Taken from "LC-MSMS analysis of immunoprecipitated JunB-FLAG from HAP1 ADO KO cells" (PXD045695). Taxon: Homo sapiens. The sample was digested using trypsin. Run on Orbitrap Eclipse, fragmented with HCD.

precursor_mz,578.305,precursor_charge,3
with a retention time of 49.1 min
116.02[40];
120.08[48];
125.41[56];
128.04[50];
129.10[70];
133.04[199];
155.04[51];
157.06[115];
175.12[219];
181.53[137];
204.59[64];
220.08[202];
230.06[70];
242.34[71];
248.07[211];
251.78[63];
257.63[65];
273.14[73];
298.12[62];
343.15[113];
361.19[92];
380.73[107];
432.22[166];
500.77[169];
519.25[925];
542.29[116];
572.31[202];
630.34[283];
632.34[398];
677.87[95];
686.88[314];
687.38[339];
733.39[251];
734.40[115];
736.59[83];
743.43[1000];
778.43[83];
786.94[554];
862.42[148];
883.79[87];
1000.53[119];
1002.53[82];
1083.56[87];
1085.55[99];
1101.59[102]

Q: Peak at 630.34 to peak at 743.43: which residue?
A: A residue mass of 113.08, that of leucine or isoleucine (L/I), matches the observed gap of 113.09.

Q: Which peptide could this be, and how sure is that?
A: C[+57.0215]SLLRLQETLSAADR
Match confidence: secure, 99%

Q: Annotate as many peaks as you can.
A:
a1: 133.04
y1: 175.12
a2: 220.08
b2-18: 230.06
b2: 248.07
b3-18: 343.15
y3: 361.19
y4: 432.22
b8^2: 500.77
y5: 519.25
b9-18^2: 542.29
precursor-18^3: 572.31
b5: 630.34
y6: 632.34
y12-18^2: 677.87
y12^2: 686.88
y12^2+i: 687.38
y7: 733.39
b6: 743.43
y14-17^2: 778.43
y14^2: 786.94
y8: 862.42
b8: 1000.53
b9-18: 1083.56
y10-18: 1085.55

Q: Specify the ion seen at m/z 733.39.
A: At m/z 733.39: y7, corresponding to the last 7 residues (TLSAADR), charge 1+.

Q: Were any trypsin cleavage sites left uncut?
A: 1, namely after R5.

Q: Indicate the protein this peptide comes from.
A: DNA-dependent protein kinase catalytic subunit (PRKDC, P78527), residues 10 to 24.